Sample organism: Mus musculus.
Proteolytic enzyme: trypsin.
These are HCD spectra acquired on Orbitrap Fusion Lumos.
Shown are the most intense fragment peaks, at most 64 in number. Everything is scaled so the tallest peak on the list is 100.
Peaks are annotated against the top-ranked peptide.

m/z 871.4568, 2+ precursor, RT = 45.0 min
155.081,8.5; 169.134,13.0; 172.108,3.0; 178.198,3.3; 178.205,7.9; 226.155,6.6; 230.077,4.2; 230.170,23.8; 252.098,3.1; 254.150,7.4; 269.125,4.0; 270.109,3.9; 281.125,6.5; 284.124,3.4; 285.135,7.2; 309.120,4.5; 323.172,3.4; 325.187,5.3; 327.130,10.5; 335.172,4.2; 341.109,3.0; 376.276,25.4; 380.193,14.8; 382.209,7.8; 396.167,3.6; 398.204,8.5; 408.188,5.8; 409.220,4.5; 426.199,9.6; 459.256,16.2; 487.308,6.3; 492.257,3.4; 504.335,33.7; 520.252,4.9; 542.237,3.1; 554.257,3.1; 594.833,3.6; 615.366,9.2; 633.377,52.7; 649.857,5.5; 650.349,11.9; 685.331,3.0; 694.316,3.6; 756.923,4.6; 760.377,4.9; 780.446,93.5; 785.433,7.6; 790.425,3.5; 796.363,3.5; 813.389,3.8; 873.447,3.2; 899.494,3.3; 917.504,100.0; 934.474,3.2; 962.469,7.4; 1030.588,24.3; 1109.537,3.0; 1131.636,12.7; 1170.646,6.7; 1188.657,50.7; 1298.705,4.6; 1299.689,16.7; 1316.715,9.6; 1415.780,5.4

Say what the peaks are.
y1 (376.276), y2 (504.335), y3 (633.377), y4 (780.446), y5 (917.504), y6 (1030.588), y7 (1131.636), y8 (1188.657), y8^2 (594.833), y9 (1316.715), y10 (1415.780), y11^2 (756.923), y12^2 (785.433), b3 (230.077), b4 (327.130), b5 (426.199), b6 (554.257), b10 (962.469), b11 (1109.537), y2-17 (487.308), y3-18 (615.366), y5-18 (899.494), y8-18 (1170.646), y9-18 (1298.705), y9-17 (1299.689), y9-18^2 (649.857), y9-17^2 (650.349), b4-18 (309.120), b5-18 (408.188), b8-18 (694.316), a5 (398.204), a10 (934.474), GP internal (155.081), GPV internal (254.150), DGP internal (270.109), HF internal (285.135), PVQ internal (325.187), GPVQ internal (382.209), GTIH internal (409.220), HFEQ internal (542.237), cleaved tag (230.170)

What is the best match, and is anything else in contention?
GDGPVQGTIHFEQK[TMT6plex] (0.99)

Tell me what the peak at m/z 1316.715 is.
m/z: 1316.715 | Ion: y9 | Description: the last 9 residues (QGTIHFEQK), charge 1+

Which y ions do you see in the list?
y1, y2, y3, y4, y5, y6, y7, y8, y9, y10, y11 and y12.

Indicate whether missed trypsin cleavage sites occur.
Count: 0.

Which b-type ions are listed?
b3, b4, b5, b6, b10 and b11.